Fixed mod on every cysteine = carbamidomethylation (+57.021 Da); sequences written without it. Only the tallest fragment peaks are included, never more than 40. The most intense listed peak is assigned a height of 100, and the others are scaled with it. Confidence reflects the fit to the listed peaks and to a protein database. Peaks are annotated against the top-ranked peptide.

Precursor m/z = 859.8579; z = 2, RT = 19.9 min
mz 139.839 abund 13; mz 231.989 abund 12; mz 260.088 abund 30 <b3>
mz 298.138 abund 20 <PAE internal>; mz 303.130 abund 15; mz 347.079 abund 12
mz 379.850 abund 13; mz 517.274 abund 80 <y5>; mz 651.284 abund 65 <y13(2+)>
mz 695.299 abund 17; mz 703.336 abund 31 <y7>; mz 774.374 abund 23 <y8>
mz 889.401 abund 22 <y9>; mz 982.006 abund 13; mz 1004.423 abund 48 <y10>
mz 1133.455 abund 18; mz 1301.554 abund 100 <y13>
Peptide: SDGASPAEDDAGEPASSR (confidence 90%)
PTMs: none; Elemental formula: C66H103N21O33; Precursor mass error: -0.9 ppm; Matched intensity: 79%; Cleavages seen: 7 of 17; Protein: CBF/Mak21 family protein (TGGT1_319658, S7VSW5); Residues: 396-413; Protein's organism: Toxoplasma gondii; Order not shown by the fragments: S1-G3, A4-S5, P6-E8, G12-E13, P14-R18

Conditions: Biological source: Toxoplasma gondii GT1. Protease: trypsin. Source instrument: Q Exactive Plus.